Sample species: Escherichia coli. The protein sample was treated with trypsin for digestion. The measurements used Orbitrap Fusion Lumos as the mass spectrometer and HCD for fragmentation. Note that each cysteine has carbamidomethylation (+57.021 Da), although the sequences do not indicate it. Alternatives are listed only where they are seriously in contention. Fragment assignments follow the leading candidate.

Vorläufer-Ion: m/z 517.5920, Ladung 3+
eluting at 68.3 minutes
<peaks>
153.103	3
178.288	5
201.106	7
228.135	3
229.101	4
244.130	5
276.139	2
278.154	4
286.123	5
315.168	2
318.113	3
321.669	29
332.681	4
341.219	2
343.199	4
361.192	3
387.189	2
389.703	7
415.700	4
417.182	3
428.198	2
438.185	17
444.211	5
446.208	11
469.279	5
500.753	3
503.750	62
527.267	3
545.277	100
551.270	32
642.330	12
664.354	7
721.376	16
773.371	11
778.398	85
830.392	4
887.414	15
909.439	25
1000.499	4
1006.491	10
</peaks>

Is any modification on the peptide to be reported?
No modification to report.

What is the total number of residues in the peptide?
It contains 14 residues.

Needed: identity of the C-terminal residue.
Lysine, i.e. K.

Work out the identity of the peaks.
278.154 = y2 +MK, 438.185 = y3 +C, 551.270 = y4 +L, 276.139 = y4++, 664.354 = y5 +L, 332.681 = y5++, 721.376 = y6 +G, 361.192 = y6++, 778.398 = y7 +G, 389.703 = y7++, 909.439 = y8 +M, 1006.491 = y9 +P, 503.750 = y9++, 244.130 = b2 +KD, 315.168 = b3 +A, 446.208 = b4 +M, 545.277 = b5 +V, 642.330 = b6 +P, 321.669 = b6++, 773.371 = b7 +M, 387.189 = b7++, 830.392 = b8 +G, 415.700 = b8++, 887.414 = b9 +G, 444.211 = b9++, 1000.499 = b10 +L, 500.753 = b10++, 428.198 = b4-H2O, 527.267 = b5-H2O, 201.106 = int. PM-CO, 228.135 = int. GGL, 229.101 = int. PM, 286.123 = int. PMG, 318.113 = int. DAM, 341.219 = int. GGLL, 417.182 = int. DAMV

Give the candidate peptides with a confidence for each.
KDAMVPMGGLLCMK
Confidence: 99%

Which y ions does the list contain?
y2, y3, y4, y5, y6, y7, y8 and y9.

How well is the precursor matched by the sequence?
The error is +3.4 ppm relative to the theoretical m/z of 517.5902.